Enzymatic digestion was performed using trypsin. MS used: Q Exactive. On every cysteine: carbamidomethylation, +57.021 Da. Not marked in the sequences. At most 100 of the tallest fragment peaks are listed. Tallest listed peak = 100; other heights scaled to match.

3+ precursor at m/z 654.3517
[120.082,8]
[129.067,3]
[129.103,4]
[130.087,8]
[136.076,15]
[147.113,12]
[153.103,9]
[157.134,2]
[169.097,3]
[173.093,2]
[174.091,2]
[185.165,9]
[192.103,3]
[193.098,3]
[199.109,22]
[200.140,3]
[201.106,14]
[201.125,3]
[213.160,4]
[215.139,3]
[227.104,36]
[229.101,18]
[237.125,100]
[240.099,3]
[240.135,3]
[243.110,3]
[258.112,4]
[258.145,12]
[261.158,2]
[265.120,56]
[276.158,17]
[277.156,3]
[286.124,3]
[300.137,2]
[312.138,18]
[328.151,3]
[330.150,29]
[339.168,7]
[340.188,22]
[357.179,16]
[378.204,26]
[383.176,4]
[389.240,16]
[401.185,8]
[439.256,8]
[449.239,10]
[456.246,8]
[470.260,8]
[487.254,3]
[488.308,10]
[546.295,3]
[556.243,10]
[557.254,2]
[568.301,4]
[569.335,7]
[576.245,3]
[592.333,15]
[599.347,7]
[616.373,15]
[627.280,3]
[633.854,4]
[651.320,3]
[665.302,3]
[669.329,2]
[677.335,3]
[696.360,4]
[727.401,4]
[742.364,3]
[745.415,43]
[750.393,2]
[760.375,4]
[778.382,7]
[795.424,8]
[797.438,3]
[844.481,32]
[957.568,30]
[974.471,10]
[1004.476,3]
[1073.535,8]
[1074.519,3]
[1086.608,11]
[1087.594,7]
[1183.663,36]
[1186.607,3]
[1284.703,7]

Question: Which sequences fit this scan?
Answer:
* TYIAPMTPELVEQVIEK | 0.99

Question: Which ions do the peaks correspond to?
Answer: y1-H2O+ 129.103, y1-NH3+ 130.087, imm Y 136.076, y1+ 147.113, int. AP 169.097, int. LV-CO 185.165, int. TP 199.109, int. PM-CO 201.106, int. LV 213.160, int. PE 227.104, int. PM 229.101, a2+ 237.125, y2-H2O+ 258.145, b2+ 265.120, y2+ 276.158, int. YI 277.156, int. APM 300.137, int. PMT-H2O 312.138, int. TPE 328.151, int. PMT 330.150, int. VEQ-H2O 339.168, int. PEL 340.188, int. VEQ 357.179, b3+ 378.204, y3+ 389.240, int. APMT 401.185, int. PELV 439.256, b4+ 449.239, int. VEQV 456.246, int. LVEQ 470.260, y4+ 488.308, b5+ 546.295, int. PMTPE 556.243, int. PELVE 568.301, y10++ 592.333, y5-NH3+ 599.347, y5+ 616.373, y11-H2O++ 633.854, int. PMTPEL 669.329, b6+ 677.335, int. PELVEQ 696.360, y6-H2O+ 727.401, y6+ 745.415, a7+ 750.393, b7-H2O+ 760.375, b7+ 778.382, y7+ 844.481, y8+ 957.568, b9+ 1004.476, y9+ 1086.608, y10+ 1183.663, y11+ 1284.703